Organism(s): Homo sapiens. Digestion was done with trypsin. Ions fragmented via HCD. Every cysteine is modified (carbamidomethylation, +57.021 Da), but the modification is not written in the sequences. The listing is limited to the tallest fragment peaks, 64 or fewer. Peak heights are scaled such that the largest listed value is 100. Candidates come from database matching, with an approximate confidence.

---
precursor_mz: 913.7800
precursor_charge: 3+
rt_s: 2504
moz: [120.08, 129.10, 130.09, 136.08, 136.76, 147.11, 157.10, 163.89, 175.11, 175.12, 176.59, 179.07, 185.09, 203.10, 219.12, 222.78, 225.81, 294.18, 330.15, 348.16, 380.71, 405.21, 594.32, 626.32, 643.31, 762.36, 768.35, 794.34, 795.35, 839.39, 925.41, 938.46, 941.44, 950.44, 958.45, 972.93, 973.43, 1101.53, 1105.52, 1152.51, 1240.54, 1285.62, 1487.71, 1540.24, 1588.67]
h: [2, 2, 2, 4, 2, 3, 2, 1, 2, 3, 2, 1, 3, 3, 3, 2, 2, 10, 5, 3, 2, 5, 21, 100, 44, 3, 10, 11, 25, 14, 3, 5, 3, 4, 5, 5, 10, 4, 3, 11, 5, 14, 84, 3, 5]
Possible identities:
#1 [+42.0106]-VEILANDQGNRTTPSYVAFTDTER, probability 45%
#2 [+42.0106]-VEIIANDQGNRTTPSYVAFTDTER, probability 45%
Mass alone cannot separate the I and L versions.
Interpreted peaks for the leading candidate: y1 at 175.12 | y3 at 405.21 | y7 at 839.39 | y8 at 938.46 | y9 at 1101.53 | y11 at 1285.62 | y11 2+ at 643.31 | y13 at 1487.71 | int. PS-CO at 157.10 | int. TT-CO at 175.11 | int. PS at 185.09 | int. TT at 203.10 | int. PSY-H2O at 330.15 | int. PSY at 348.16 | imm. F at 120.08 | imm. Y at 136.08